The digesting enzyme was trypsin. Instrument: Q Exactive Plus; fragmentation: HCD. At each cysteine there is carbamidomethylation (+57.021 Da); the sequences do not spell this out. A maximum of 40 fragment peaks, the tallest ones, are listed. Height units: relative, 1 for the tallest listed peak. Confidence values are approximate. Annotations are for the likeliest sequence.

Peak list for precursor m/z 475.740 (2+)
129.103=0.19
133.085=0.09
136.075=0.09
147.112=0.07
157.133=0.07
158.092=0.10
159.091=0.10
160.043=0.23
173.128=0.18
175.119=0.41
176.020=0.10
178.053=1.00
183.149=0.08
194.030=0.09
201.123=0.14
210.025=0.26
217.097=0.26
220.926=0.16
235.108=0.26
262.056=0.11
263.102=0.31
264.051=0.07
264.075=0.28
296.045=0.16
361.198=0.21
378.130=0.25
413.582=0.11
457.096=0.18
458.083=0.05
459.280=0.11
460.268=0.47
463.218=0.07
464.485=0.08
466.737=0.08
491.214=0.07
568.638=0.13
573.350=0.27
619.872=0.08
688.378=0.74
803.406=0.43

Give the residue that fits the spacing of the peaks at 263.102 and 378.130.
The match is aspartate (D): gap 115.028, residue mass 115.027.

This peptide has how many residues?
Residues: 7.

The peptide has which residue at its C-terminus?
Arginine (R)

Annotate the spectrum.
y1+ (175.12); y2+ (361.20); y3+ (460.27); y4+ (573.35); y5+ (688.38); y6+ (803.41); b2+ (263.10); b3+ (378.13); b4+ (491.21); y1-NH3+ (158.09); a2+ (235.11); a4+ (463.22); precursor-H2O++ (466.74); imm(W) (159.09)

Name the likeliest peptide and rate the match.
FDDIVWR (99%)

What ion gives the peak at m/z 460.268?
That's y3+ at m/z 460.268, in other words the last 3 residues (VWR), charge 1+.

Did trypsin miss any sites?
No.

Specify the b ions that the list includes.
b2, b3 and b4.

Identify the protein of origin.
Protein SEC13 homolog (sec13, Q54DS8), residues 256 to 262.